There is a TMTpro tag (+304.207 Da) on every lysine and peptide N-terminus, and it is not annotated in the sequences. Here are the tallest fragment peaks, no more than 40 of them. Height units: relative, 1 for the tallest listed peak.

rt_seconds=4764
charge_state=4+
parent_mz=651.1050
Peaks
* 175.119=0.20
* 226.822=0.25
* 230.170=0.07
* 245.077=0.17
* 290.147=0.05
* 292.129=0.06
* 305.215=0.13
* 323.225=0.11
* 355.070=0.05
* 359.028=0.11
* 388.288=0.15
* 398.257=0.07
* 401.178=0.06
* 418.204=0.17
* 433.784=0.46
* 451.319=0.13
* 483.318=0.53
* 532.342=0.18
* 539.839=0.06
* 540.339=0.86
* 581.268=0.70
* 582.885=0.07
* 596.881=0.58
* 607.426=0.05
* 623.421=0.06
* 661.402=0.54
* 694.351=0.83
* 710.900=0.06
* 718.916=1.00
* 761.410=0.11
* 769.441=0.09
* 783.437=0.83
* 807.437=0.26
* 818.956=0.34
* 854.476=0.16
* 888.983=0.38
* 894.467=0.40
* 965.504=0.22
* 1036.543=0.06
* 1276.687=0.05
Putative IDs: {"EKVNLEDEAASIIYQDR": 0.98}
Elemental formula: C101[13C]14H187N25[15N]4O38
Error: -1.3 ppm
Backbone bonds with an ion: 15 of 16
Protein match: Tail-specific protease (prc, Q6MP94)
Protein positions: 328-344
Neutral mass: 2600.391 Da
Order not fixed by the main ion series: E1-K2
Labelled peaks: 175.119: y1 | 245.077: internal ED | 290.147: y2 | 292.129: internal YQ | 305.215: whole tag | 401.178: y3-NH3 | 418.204: y3 | 433.784: b2²⁺ | 483.318: b3²⁺ | 540.339: b4²⁺ | 581.268: y4 | 596.881: b5²⁺ | 661.402: b6²⁺ | 694.351: y5 | 718.916: b7²⁺ | 783.437: b8²⁺ | 807.437: y6 | 818.956: b9²⁺ | 854.476: b10²⁺ | 888.983: b11-H2O²⁺ | 894.467: y7 | 965.504: y8 | 1036.543: y9

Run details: The sample was taken from Bdellovibrio bacteriovorus HD100. Experimental condition: strain: HD100 and K-12 MG1655; material: cell pellet; genotype: wild type; medium: Ca/HEPES buffer. The enzyme used for digestion was trypsin. For these measurements the instrument was Orbitrap Fusion Lumos.